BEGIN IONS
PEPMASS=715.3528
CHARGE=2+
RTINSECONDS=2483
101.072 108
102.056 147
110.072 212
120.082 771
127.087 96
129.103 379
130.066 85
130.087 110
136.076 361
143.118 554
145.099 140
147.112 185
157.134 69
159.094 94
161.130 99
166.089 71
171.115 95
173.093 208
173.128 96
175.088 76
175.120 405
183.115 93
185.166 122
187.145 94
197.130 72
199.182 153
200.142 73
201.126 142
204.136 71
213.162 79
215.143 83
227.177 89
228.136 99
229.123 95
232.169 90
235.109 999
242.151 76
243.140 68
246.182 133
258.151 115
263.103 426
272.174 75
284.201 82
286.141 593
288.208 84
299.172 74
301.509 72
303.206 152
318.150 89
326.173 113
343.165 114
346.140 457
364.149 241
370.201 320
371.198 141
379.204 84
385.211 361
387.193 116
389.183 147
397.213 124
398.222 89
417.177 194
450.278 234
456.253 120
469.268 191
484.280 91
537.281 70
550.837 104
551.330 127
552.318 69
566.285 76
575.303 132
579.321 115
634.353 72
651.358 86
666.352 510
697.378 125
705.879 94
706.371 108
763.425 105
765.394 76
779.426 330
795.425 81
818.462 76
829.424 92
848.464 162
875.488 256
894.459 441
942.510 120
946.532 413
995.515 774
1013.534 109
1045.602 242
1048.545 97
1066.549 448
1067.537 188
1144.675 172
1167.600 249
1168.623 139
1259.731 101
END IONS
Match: none found

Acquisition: The sample was prepared from Homo sapiens. Recorded for this sample: material: kidney biopsy, formalin-fixed paraffin-embedded; clinical group: focal segmental glomerulosclerosis (children). Digestion: trypsin. Instrument: Q Exactive HF, HCD.